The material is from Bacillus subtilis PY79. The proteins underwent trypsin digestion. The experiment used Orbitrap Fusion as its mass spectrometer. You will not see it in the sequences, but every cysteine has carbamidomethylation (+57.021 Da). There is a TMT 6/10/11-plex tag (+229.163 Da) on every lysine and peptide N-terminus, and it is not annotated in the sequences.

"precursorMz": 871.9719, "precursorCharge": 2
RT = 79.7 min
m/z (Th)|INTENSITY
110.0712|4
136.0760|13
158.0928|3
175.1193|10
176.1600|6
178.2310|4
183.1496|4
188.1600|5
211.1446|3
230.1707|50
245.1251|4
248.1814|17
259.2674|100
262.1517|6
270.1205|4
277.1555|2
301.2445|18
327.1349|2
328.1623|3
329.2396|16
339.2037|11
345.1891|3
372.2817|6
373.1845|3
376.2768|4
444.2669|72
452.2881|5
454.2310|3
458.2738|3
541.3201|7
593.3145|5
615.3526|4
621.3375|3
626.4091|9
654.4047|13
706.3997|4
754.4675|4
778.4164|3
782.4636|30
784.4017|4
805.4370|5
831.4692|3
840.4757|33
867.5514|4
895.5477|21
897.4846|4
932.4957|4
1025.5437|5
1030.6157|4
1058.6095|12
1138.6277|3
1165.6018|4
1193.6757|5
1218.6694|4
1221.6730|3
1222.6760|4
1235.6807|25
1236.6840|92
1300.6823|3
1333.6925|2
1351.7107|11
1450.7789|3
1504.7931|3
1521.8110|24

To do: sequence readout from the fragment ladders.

The precursor at m/z 871.9719, charge 2+, has a neutral mass of 1741.929 Da.

b-ion series, N-terminus onward, starting at 1.007 (a proton):
b1 329.2396: +328.2323 = V with the terminal +229.16
b2 444.2669: +115.0273 = D
b3 541.3201: +97.0532 = P
b4 654.4047: +113.0846 = L/I
b5 782.4636: +128.0589 = Q
b6 895.5477: +113.0841 = L/I
b7 1058.6095: +163.0618 = Y
b8 1221.6730: +163.0635 = Y
Subtract the last b ion from the whole peptide (MH+, less water): 503.25 = residues not identified by this step

From these steps alone: VDPLQLYY[503.25 Da]. Read L as L or I.

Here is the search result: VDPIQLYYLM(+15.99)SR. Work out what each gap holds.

503.25 = LM(+15.99)SR (calculated 503.253)
Calculated mass 1741.928 Da; observed 1741.929 Da.

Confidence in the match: very high, 99%
Marked peaks: 175.1193: y1, 262.1517: y2, 329.2396: b1, 444.2669: b2, 541.3201: b3, 654.4047: b4, 782.4636: b5, 895.5477: b6, 1058.6095: b7, 1221.6730: b8, 158.0928: y1-NH3, 245.1251: y2-NH3, 345.1891: y3-CH4SO, 458.2738: y4-CH4SO, 621.3375: y5-CH4SO, 784.4017: y6-CH4SO, 897.4846: y7-CH4SO, 1025.5437: y8-CH4SO, 1138.6277: y9-CH4SO, 1235.6807: y10-CH4SO, 301.2445: a1, 626.4091: a4, 754.4675: a5, 867.5514: a6, 1030.6157: a7, 1193.6757: a8, 339.2037: internal-PIQ, 452.2881: internal-PIQL, 454.2310: internal-DPIQ, 615.3526: internal-PIQLY, 778.4164: internal-PIQLYY, 136.0760: immonium Y, 230.1707: whole tag, 1222.6760: b8 iso1